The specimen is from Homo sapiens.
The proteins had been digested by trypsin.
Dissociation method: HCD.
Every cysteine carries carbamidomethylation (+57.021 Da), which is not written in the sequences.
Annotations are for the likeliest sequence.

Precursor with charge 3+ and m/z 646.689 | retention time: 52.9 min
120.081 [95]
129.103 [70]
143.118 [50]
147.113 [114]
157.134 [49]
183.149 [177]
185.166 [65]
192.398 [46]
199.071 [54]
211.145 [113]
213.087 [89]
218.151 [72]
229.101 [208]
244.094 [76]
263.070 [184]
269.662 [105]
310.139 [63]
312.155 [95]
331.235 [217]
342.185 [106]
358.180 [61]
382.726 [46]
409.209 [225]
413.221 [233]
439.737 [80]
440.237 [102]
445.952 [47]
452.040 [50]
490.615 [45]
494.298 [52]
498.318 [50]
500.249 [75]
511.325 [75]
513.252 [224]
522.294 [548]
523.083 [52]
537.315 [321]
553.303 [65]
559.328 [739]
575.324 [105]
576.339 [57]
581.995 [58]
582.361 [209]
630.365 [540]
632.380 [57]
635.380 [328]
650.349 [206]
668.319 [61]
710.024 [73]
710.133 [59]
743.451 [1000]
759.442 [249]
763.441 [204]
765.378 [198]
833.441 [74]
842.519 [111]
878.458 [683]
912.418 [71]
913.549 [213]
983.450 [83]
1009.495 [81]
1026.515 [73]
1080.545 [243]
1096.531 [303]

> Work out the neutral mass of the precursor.
1937.045 Da, found by subtracting 1.00728 from the m/z and multiplying the difference by 3.

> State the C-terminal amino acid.
K (lysine).

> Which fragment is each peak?
y1+ = 147.11, y2+ = 218.15, y3+ = 331.24, y5+ = 559.33, y6+ = 630.37, y7+ = 743.45, y8+ = 842.52, y9+ = 913.55, b2+ = 211.15, b5+ = 522.29, b6+ = 635.38, b7+ = 763.44, b8+ = 878.46, b10+ = 1096.53, y1-H2O+ = 129.10, a2+ = 183.15, a5+ = 494.30, int PD = 213.09, int PM = 229.10, int QD = 244.09, int DM[Oxidation] = 263.07, int PPD = 310.14, int PDV = 312.16, int PML = 342.19, int PPDV = 409.21, int IAPM = 413.22, int PDVLQ = 553.30, int PPDVLQ = 650.35

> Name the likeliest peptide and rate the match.
  IPPDVLQDM[Oxidation]AVIAPMLAK [0.98]